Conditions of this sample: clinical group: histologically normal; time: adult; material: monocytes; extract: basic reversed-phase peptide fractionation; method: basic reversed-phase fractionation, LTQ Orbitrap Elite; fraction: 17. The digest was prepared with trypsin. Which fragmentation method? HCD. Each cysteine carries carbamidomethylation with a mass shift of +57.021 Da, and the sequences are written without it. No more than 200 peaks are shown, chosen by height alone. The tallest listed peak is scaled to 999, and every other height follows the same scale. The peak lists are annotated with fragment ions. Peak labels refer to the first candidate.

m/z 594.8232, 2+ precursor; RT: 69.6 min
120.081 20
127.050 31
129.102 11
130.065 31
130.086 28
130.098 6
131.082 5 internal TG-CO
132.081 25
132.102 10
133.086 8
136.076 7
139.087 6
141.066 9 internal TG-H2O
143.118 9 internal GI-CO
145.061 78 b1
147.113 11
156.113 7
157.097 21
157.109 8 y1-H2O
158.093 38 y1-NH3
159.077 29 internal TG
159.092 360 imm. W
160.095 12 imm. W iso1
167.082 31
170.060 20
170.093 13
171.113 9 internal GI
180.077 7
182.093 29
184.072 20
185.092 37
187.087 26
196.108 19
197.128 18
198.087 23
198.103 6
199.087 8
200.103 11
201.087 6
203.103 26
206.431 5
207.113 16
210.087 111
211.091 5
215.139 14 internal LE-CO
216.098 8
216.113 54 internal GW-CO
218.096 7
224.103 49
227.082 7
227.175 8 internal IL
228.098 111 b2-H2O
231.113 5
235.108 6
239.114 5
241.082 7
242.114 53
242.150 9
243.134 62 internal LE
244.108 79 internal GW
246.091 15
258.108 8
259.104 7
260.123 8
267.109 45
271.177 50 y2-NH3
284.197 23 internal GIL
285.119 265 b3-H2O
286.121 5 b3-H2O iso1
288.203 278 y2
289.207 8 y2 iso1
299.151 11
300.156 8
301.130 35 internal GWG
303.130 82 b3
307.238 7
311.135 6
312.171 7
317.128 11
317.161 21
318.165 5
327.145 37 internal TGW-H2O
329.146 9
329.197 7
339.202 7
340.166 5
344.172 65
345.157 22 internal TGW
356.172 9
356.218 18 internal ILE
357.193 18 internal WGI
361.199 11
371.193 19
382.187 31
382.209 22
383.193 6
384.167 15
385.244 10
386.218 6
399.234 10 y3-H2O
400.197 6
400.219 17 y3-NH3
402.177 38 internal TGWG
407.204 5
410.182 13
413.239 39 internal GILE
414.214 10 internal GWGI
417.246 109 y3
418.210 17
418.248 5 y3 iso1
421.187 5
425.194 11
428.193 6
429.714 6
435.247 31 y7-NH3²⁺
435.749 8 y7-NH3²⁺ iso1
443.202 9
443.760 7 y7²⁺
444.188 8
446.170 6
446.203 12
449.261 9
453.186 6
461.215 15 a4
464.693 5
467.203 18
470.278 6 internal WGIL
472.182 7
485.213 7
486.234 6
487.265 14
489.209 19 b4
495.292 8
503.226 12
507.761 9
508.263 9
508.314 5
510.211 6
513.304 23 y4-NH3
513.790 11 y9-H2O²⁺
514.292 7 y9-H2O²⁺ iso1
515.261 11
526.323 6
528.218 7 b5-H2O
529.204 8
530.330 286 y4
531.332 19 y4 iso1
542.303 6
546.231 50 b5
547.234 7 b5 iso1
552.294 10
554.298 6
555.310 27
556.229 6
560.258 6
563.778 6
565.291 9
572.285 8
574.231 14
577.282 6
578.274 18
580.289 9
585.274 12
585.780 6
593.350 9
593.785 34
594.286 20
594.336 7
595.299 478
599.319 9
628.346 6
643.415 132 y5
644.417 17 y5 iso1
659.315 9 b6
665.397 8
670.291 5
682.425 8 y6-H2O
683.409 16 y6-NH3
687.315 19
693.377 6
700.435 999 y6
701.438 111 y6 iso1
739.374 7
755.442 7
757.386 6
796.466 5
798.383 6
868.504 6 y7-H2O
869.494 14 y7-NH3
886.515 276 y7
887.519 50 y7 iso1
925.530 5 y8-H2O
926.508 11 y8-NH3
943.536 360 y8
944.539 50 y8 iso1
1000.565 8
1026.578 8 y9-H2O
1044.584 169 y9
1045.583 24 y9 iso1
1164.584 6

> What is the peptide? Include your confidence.
(+43.01)-TTGWGILEIR (99%)